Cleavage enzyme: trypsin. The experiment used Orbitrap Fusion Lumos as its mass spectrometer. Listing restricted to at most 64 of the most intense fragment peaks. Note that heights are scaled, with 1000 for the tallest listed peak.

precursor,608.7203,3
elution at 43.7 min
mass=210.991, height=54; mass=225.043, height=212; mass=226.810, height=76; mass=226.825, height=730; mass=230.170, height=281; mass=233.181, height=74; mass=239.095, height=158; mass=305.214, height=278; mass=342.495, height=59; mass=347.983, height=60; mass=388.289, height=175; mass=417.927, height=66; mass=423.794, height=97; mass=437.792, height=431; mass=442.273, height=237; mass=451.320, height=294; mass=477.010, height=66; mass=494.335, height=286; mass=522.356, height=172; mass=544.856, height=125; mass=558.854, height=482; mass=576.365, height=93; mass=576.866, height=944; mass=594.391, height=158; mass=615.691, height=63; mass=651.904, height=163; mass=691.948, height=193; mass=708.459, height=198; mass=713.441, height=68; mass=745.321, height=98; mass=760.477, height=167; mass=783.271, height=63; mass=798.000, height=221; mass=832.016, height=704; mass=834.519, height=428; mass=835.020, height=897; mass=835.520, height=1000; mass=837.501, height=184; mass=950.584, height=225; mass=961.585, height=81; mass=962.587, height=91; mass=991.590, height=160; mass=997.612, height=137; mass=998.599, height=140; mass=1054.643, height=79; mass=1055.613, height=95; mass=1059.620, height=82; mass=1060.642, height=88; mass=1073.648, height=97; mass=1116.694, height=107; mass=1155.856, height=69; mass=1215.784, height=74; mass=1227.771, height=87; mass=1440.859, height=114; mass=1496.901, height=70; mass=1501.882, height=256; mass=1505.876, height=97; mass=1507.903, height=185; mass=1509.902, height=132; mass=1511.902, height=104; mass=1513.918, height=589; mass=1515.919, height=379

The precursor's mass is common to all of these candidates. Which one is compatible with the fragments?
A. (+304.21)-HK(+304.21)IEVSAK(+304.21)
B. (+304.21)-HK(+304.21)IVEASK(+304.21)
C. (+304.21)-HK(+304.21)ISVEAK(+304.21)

A, namely (+304.21)-HK(+304.21)IEVSAK(+304.21).

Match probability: 0.99
Marked peaks: 451.320 -> y(1), 522.356 -> y(2), 708.459 -> y(4), 837.501 -> y(5), 950.584 -> y(6), 691.948 -> y(7)^2+, 442.273 -> b(1), 437.792 -> b(2)^2+, 494.335 -> b(3)^2+, 1116.694 -> b(4), 558.854 -> b(4)^2+, 1215.784 -> b(5), 651.904 -> b(6)^2+, 305.214 -> intact tag